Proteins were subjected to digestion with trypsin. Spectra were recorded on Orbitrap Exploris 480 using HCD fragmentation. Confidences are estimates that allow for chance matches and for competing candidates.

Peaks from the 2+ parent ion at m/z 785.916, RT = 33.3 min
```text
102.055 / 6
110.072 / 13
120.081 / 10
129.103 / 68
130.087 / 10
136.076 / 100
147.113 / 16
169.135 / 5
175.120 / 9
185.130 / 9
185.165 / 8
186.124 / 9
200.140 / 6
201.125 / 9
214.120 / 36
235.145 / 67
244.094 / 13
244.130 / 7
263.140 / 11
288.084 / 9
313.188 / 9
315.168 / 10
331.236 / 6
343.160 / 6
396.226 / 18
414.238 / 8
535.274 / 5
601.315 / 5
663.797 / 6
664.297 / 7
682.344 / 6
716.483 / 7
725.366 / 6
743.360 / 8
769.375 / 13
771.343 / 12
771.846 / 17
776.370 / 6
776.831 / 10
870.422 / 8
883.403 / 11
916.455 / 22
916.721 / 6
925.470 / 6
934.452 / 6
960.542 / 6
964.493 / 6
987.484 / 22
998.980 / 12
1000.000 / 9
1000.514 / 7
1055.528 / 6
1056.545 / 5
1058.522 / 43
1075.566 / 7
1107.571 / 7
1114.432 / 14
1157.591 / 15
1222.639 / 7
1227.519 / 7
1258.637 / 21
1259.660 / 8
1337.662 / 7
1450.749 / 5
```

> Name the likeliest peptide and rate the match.
1) VNVTVAAFSFSETAK 99%

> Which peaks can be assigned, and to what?
- 129.103: y1-H2O
- 1058.522: y10
- 214.120: b2
- 987.484: y9
- 1258.637: y12
- 396.226: b4-H2O
- 147.113: y1
- 1157.591: y11
- 769.375: y7
- 120.081: F immonium
- 130.087: y1-NH3
- 315.168: int NVT
- 313.188: b3
- 201.125: y2-NH3
- 186.124: a2
- 414.238: b4
- 682.344: y6
- 200.140: y2-H2O
- 102.055: E immonium
- 535.274: y5

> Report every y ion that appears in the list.
y1, y5, y6, y7, y9, y10, y11 and y12.

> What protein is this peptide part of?
Large ribosomal subunit protein eL18 (rpl18e, Q6LXM7, Methanococcus maripaludis), residues 76 to 90.

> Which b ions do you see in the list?
b2, b3 and b4.